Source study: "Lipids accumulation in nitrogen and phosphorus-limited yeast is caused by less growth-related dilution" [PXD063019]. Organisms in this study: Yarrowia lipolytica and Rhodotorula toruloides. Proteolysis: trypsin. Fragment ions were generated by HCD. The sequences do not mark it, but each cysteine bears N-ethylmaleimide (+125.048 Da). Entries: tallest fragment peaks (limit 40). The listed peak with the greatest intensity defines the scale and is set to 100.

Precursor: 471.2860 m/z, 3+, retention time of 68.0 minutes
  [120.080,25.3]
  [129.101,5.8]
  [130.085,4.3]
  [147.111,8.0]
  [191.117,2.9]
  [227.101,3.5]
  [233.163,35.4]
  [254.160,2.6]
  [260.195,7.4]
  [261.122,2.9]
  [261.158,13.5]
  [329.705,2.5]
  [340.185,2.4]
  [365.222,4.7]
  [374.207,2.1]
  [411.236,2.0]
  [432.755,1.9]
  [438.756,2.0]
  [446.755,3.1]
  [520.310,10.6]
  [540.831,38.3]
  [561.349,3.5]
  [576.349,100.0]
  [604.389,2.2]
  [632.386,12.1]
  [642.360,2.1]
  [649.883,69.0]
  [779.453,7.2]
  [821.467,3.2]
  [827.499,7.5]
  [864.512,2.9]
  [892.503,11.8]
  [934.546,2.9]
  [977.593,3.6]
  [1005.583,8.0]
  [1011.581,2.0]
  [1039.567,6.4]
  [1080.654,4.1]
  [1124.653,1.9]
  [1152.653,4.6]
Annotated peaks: {"y1 +K": 147.111, "y2 +L": 260.195, "y4 +PY": 520.310, "y7 +PPL": 827.499, "y9 +PR": 1080.654, "y9 2+": 540.831, "y10 2+ +A": 576.349, "y11 2+ +F": 649.883, "b2 +LF": 261.158, "b7": 779.453, "b10 +LPY": 1152.653, "y1-H2O": 129.101, "y1-NH3": 130.085, "b4-H2O": 411.236, "a2": 233.163, "a10": 1124.653, "internal PR": 254.160, "internal PY": 261.122, "internal LPY": 374.207, "internal PRPPL": 561.349, "Imm-F": 120.080}
Putative peptide: LFAPRPPLPYLK (0.99)
Calculated mass: 1410.8387 Da
Share of listed intensity explained: 82%
Bonds covered: 8 of 11
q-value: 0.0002
Observed mass: 1410.836 Da
Order not fixed by the main ion series: P4-R5, P9-Y10